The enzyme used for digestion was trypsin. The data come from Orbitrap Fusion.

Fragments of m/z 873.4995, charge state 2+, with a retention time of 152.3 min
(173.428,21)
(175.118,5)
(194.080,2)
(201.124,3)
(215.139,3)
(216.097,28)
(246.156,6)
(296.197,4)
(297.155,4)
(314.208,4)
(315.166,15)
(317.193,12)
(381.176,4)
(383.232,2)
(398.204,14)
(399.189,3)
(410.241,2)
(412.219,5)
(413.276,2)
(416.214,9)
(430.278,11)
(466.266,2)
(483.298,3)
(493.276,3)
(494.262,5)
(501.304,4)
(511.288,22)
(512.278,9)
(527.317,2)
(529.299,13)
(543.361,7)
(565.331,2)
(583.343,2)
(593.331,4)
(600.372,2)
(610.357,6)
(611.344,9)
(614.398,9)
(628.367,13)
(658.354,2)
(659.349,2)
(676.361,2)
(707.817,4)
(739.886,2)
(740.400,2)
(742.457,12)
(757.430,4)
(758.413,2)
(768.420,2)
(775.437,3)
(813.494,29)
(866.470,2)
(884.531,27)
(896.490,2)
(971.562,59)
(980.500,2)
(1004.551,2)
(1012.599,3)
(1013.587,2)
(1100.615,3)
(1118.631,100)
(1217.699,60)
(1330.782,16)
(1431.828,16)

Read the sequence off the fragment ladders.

Precursor m/z 873.4995 at 2+ works out to 1744.984 Da neutral mass.

With water plus a proton (19.018) as the starting point, the y ladder from the C-terminus reads:
y1 175.118: +156.100 = R
y2 246.156: +71.038 = A
y3 317.193: +71.037 = A
y4 430.278: +113.085 = L/I
y5 543.361: +113.083 = L/I
y6 614.398: +71.037 = A
y7 742.457: +128.059 = Q
y8 813.494: +71.037 = A
y9 884.531: +71.037 = A
y10 971.562: +87.031 = S
y11 1118.631: +147.069 = F
y12 1217.699: +99.068 = V
y13 1330.782: +113.083 = L/I
y14 1431.828: +101.046 = T
Between the last y ion and the whole peptide (MH+): 314.16 = a mass that would fit K + W

The b-ion series, read from the N-terminus, with a start of 1.007 (one proton):
b2 216.097: +215.090 = a mass that would fit N + T, or Q + S
b3 315.166: +99.069 = V
b4 416.214: +101.048 = T
b5 529.299: +113.085 = L/I
b6 628.367: +99.068 = V
b7 775.437: +147.070 = F

Partial sequence: <215.090>VTLVFSAAQALLAAR. I and L are not distinguished.

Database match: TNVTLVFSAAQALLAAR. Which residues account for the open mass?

215.090 = TN (calculated 215.091)
Its calculated mass is 1744.984 Da, and the precursor gives 1744.984.

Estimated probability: 99%
Ion assignments:
y1: 175.118
y2: 246.156
y3: 317.193
y4: 430.278
y5: 543.361
y6: 614.398
y7: 742.457
y8: 813.494
y9: 884.531
y10: 971.562
y11: 1118.631
y12: 1217.699
y13: 1330.782
y14: 1431.828
b2: 216.097
b3: 315.166
b4: 416.214
b5: 529.299
b6: 628.367
b7: 775.437
y11-H2O: 1100.615
b3-H2O: 297.155
b4-H2O: 398.204
b4-NH3: 399.189
b5-H2O: 511.288
b6-H2O: 610.357
b6-NH3: 611.344
b7-H2O: 757.430
b7-NH3: 758.413
a5: 501.304
a6: 600.372
internal VT: 201.124
internal TL: 215.139
internal VTL-H2O: 296.197
internal VTL: 314.208
internal VTLV: 413.276